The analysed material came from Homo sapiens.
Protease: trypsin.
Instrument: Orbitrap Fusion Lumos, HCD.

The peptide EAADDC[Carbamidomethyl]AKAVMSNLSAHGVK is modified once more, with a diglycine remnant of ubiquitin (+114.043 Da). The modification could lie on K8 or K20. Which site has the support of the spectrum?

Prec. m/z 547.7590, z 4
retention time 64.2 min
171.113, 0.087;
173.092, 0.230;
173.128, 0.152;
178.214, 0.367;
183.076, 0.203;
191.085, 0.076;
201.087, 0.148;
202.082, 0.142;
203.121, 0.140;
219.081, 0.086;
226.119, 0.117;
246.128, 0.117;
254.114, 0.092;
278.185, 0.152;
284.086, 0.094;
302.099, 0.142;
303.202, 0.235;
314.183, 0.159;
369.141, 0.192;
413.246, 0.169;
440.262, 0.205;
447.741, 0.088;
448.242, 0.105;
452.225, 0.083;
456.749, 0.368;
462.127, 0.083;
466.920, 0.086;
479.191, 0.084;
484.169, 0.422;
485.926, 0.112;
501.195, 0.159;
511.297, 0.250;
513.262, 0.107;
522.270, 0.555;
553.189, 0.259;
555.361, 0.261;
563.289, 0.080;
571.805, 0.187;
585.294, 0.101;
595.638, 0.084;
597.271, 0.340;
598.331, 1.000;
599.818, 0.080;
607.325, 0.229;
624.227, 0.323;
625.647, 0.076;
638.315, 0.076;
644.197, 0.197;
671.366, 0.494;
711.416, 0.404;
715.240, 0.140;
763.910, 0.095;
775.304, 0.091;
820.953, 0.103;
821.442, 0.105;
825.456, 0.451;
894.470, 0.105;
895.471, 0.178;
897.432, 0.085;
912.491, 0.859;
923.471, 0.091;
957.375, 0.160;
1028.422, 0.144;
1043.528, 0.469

The modification is assigned to K8: EAADDC[Carbamidomethyl]AK[GG]AVMSNLSAHGVK. The ions y10++ at 522.270, y6 at 598.331 and y9 at 912.491 fit K8 and not K20.

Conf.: 0.99
What each peak is:
mz,ion
171.113,int. AV
173.092,a2
183.076,b2-H2O
191.085,int. MS-CO
201.087,b2
202.082,int. SN
219.081,int. MS
254.114,b3-H2O
302.099,int. ADD
303.202,y3
314.183,int. AK[GG]
369.141,b4-H2O
440.262,y4
447.741,y9-H2O++
448.242,y9-NH3++
456.749,y9++
462.127,int. ADDC[Carbamidomethyl]
479.191,b8-H2O++
484.169,b5-H2O
485.926,y13+++
511.297,y5
513.262,y10-H2O++
522.270,y10++
563.289,y11-NH3++
571.805,y11++
598.331,y6
607.325,y12++
644.197,b6-H2O
711.416,y7
715.240,b7-H2O
763.910,y14++
825.456,y8
894.470,y9-H2O
895.471,y9-NH3
912.491,y9
957.375,b8-H2O
1028.422,b9-H2O
1043.528,y10